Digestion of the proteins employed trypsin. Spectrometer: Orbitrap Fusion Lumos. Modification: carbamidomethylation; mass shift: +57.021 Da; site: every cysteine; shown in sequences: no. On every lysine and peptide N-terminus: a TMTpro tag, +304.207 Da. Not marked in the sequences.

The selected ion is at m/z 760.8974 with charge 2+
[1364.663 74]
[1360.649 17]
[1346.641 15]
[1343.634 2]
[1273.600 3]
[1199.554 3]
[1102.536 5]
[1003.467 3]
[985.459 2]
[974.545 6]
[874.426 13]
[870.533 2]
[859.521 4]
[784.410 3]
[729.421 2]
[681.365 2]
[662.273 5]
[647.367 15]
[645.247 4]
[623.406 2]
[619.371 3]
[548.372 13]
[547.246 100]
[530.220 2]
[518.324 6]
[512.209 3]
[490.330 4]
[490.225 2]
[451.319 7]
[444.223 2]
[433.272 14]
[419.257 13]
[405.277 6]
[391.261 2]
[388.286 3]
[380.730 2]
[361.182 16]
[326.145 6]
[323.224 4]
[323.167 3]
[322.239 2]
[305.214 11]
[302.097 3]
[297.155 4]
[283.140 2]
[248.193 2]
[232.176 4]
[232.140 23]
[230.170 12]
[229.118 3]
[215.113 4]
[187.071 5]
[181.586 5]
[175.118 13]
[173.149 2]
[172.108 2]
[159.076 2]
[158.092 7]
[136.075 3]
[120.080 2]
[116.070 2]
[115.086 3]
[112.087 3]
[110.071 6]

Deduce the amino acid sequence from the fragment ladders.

The precursor appears at m/z 760.8974 with charge 2+; its neutral mass is 1519.780 Da.

y-ion series, C-terminus onward, starting at 19.018 (water plus a proton):
y1 175.118: +156.100 = R
y2 232.140: +57.022 = G
y3 361.182: +129.042 = E
y4 490.225: +129.043 = E
y5 547.246: +57.021 = G
y6 662.273: +115.027 = D
y8 874.426: +212.153 = a gap consistent with L/I + V
y9 1003.467: +129.041 = E
y10 1102.536: +99.069 = V
Intact peptide (MH+) less the final y ion: 418.25 = N with the terminal +304.21

b series, N-terminal residue first, counted from a proton (1.007):
b1 419.257: +418.250 = N with the terminal +304.21
b2 518.324: +99.067 = V
b3 647.367: +129.043 = E
b5 859.521: +212.154 = a gap consistent with L/I + V
b6 974.545: +115.024 = D

These steps get as far as NVE(212.154 Da)DGEEGR, leaving the gaps open.

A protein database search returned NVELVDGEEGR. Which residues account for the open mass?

- LV: calculated 212.152, observed 212.154
Total: 1519.780 Da calculated, 1519.780 Da from the precursor.

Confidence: almost certain, 99%
What each peak is:
y5	547.246
y2	232.140
y3	361.182
b3	647.367
y8	874.426
y1	175.118
b1	419.257
intact tag	305.214
y1-NH3	158.092
b2	518.324
b6	974.545
y6	662.273
internal GE	187.071
y10	1102.536
a2	490.330
y2-NH3	215.113
y6-NH3	645.247
b5	859.521
R-NH3 immonium	112.087
internal DGE	302.097
y9	1003.467
a3	619.371
internal VE	229.118
y5-NH3	530.220
internal GE-CO	159.076
y4	490.225
y9-H2O	985.459
a1	391.261